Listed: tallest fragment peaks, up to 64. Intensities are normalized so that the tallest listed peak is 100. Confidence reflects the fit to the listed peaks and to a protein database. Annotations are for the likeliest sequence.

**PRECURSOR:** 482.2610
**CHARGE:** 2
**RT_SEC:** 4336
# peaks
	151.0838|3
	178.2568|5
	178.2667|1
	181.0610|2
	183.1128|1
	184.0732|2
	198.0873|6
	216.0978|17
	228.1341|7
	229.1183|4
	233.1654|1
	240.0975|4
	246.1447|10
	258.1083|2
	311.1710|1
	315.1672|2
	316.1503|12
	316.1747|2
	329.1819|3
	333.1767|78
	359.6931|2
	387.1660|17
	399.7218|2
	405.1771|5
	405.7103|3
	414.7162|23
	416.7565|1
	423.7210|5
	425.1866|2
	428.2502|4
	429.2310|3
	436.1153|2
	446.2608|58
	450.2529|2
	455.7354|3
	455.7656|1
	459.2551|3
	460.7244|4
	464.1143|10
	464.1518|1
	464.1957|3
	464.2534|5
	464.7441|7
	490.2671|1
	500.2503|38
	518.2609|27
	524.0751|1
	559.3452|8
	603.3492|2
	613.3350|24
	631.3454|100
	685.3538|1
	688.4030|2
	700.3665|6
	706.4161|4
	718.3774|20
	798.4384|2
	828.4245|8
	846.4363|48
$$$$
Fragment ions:
| m/z | ion |
|---|---|
| 246.1447 | y(2) +QV |
| 333.1767 | y(3) +S |
| 446.2608 | y(4) +L |
| 559.3452 | y(5) +I |
| 706.4161 | y(6) +F |
| 258.1083 | b(2) +EQ |
| 405.1771 | b(3) +F |
| 518.2609 | b(4) +I |
| 631.3454 | b(5) +L |
| 718.3774 | b(6) +S |
| 846.4363 | b(7) +Q |
| 228.1341 | y(2)-H2O |
| 229.1183 | y(2)-NH3 |
| 315.1672 | y(3)-H2O |
| 316.1503 | y(3)-NH3 |
| 428.2502 | y(4)-H2O |
| 429.2310 | y(4)-NH3 |
| 688.4030 | y(6)-H2O |
| 240.0975 | b(2)-H2O |
| 387.1660 | b(3)-H2O |
| 500.2503 | b(4)-H2O |
| 613.3350 | b(5)-H2O |
| 700.3665 | b(6)-H2O |
| 828.4245 | b(7)-H2O |
| 490.2671 | a(4) |
| 603.3492 | a(5) |
| 198.0873 | int. SQ-H2O |
| 216.0978 | int. SQ |
| 311.1710 | int. LSQ-H2O |
| 329.1819 | int. LSQ |
Leading candidate: EQFILSQV (confidence 99%)
Elemental formula: C44H70N10O14 | Monoisotopic mass: 962.5073 Da | Mass error: +0.2 ppm | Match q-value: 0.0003 | Precursor neutral mass: 962.507 Da | Stretches of unproven order: E1-Q2

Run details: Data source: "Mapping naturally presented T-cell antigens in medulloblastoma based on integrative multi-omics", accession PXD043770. Sample origin: Homo sapiens. No protease was added before measurement. For these measurements the instrument was Orbitrap Fusion Lumos and fragmentation was done by CID.